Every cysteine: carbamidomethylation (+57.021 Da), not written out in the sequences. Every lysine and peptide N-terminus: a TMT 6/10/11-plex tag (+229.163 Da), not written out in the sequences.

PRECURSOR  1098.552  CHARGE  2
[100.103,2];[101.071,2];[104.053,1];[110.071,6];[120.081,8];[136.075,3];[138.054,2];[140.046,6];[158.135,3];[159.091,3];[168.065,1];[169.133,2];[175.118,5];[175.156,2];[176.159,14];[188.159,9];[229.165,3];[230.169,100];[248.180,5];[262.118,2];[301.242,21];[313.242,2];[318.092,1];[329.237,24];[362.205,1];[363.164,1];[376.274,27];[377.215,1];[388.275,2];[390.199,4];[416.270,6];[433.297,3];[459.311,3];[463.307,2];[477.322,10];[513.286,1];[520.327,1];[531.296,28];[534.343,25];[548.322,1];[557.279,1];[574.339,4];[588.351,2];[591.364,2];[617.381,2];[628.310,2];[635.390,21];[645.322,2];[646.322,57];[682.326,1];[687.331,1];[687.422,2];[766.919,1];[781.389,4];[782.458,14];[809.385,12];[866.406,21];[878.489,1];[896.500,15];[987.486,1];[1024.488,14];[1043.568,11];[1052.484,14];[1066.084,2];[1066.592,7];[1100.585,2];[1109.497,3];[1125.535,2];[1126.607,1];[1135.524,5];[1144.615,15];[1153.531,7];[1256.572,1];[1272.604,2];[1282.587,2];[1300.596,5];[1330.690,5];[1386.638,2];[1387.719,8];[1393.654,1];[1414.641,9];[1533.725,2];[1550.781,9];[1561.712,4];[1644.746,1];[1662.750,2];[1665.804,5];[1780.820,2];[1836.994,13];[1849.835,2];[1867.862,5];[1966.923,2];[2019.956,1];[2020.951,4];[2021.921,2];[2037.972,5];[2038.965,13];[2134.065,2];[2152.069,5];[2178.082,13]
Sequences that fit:
1. VSDDYGWTFNFTGTK (99%)
PTMs: only the fixed ones | Explained intensity: 75% | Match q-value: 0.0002 | Source protein: serine C-palmitoyltransferase (NEMVEDRAFT_v1g241814, A7RZR1) | Location: 135-149 | Taxon: Nematostella vectensis | Precursor neutral mass: 2195.089 Da | Residues the ladder does not order: none
Assigned peaks: immonium F at 120.081, immonium Y at 136.075, immonium W at 159.091, cleaved tag at 230.169, FN internal at 262.118, a(1) at 301.242, SDD internal at 318.092, b(1) at 329.237, TFN internal at 363.164, y(1) at 376.274, a(2) at 388.275, b(2) at 416.270, y(2)-H2O at 459.311, y(2) at 477.322, b(3)-H2O at 513.286, b(3) at 531.296, y(3) at 534.343, y(4)-H2O at 617.381, b(4)-H2O at 628.310, y(4) at 635.390, b(4) at 646.322, a(5) at 781.389, y(5) at 782.458, b(5) at 809.385, b(6) at 866.406, y(6)-H2O at 878.489, y(6) at 896.500, a(7) at 1024.488, y(7) at 1043.568, b(7) at 1052.484, a(8) at 1125.535, y(8)-H2O at 1126.607, b(8)-H2O at 1135.524, y(8) at 1144.615, b(8) at 1153.531, a(9) at 1272.604, b(9)-H2O at 1282.587, b(9) at 1300.596, y(9) at 1330.690, a(10) at 1386.638, y(10) at 1387.719, b(10) at 1414.641, y(11) at 1550.781, b(11) at 1561.712, b(12)-H2O at 1644.746, b(12) at 1662.750, y(12) at 1665.804, y(13) at 1780.820, y(14) at 1867.862

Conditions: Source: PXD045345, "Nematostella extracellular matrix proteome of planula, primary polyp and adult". The sample was obtained from Nematostella vectensis. Recorded for this sample: material: decellularized mesoglea (extracellular matrix). The sample was digested using trypsin. The spectra were recorded on Q Exactive.